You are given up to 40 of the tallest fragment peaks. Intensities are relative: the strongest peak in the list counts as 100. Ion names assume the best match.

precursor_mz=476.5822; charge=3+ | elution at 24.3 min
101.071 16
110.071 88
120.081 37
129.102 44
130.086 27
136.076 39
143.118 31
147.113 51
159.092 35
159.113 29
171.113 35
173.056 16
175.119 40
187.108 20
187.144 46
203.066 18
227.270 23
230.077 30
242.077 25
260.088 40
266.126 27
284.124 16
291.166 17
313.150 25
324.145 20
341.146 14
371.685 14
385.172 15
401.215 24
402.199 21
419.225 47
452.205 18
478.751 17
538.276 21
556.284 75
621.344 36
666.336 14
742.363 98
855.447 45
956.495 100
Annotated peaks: y1 +K = 147.113 | y3 +SG = 291.166 | y4 +Q = 419.225 | y5 +H = 556.284 | y6 +W = 742.363 | y6(2+) = 371.685 | y7 +I = 855.447 | y8 +T = 956.495 | y8(2+) = 478.751 | b2 +LG = 171.113 | y1-H2O = 129.102 | y1-NH3 = 130.086 | y2-NH3 = 187.108 | y4-H2O = 401.215 | y4-NH3 = 402.199 | y5-H2O = 538.276 | a2 = 143.118 | int GD = 173.056 | int DS = 203.066 | int GDS-H2O = 242.077 | int GDS = 260.088 | int HQ = 266.126 | int WH = 324.145 | int WHQ = 452.205 | imm. Q = 101.071 | imm. H = 110.071 | imm. W = 159.092
Best match: LGDSVTIWHQSGK
Chance of being right: 0.99
Formula: C63H98N18O20
Theoretical neutral mass: 1426.7205 Da
Share of listed intensity explained: 73%
Residues whose order the peaks leave open: L1-G2, D3-V5, S11-G12

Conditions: Protease: trypsin. Fragmentation: HCD.